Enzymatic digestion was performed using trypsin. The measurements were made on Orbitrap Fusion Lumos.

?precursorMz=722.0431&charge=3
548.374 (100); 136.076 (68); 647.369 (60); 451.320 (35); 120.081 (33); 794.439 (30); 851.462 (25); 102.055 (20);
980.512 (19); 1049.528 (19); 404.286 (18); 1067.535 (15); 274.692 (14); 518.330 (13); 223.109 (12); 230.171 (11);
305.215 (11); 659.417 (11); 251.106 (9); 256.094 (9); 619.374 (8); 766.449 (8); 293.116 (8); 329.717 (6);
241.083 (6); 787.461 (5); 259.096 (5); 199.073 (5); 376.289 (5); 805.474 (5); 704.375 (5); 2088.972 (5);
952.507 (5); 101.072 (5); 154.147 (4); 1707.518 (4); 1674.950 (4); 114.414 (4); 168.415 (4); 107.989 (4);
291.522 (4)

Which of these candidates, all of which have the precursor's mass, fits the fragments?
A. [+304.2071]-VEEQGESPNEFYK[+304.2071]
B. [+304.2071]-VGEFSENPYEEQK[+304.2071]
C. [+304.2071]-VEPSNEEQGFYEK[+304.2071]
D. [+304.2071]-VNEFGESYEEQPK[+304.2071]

Answer: D, [+304.2071]-VNEFGESYEEQPK[+304.2071]. Matches (b and y ions) = 2 for A, 3 for B, 2 for C and 11 for D.

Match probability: 99%
Assignments: 451.32 y1, 548.37 y2, 274.69 y2^2+, 805.47 y4, 404.29 b1, 518.33 b2, 647.37 b3, 794.44 b4, 851.46 b5, 980.51 b6, 1067.54 b7, 659.42 y3-NH3, 787.46 y4-H2O, 1049.53 b7-H2O, 376.29 a1, 619.37 a3, 766.45 a4, 952.51 a6, 223.11 internal SY-CO, 251.11 internal SY, 293.12 internal YE, 101.07 imm. Q, 102.06 imm. E, 120.08 imm. F, 136.08 imm. Y, 305.22 cleaved tag